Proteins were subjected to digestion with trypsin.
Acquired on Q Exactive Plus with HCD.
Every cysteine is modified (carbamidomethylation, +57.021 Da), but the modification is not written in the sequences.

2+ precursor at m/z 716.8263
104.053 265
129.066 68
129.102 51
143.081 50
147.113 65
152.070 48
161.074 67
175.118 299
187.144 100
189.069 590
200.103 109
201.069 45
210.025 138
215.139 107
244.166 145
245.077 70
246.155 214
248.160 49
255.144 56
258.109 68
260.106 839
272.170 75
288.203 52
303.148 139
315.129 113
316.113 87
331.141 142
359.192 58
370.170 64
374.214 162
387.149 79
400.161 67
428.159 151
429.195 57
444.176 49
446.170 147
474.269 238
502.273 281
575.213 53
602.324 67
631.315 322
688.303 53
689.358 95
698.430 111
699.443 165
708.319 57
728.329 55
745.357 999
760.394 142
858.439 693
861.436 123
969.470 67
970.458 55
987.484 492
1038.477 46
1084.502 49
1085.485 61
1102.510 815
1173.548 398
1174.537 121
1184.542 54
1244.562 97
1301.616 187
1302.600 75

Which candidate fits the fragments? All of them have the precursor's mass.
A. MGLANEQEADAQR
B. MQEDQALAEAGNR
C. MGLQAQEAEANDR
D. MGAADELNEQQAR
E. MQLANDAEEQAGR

D

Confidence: very strong, 99%
Explained peaks: 175.12 [y1 +R]; 246.16 [y2 +A]; 374.21 [y3 +Q]; 502.27 [y4 +Q]; 631.32 [y5 +E]; 745.36 [y6 +N]; 858.44 [y7 +L]; 987.48 [y8 +E]; 1102.51 [y9 +D]; 1173.55 [y10 +A]; 1301.62 [y12 +GA]; 189.07 [b2 +MG]; 260.11 [b3 +A]; 331.14 [b4 +A]; 446.17 [b5 +D]; 575.21 [b6 +E]; 728.33 [y6-NH3]; 969.47 [y8-H2O]; 970.46 [y8-NH3]; 1084.50 [y9-H2O]; 1085.49 [y9-NH3]; 428.16 [b5-H2O]; 161.07 [a2]; 303.15 [a4]; 708.32 [precursor-NH3++]; 129.07 [int GA]; 143.08 [int AA]; 200.10 [int QA]; 245.08 [int DE]; 258.11 [int EQ]; 315.13 [int GAAD]; 316.11 [int ADE]; 387.15 [int AADE]; 429.20 [int ADEL]; 104.05 [immonium M]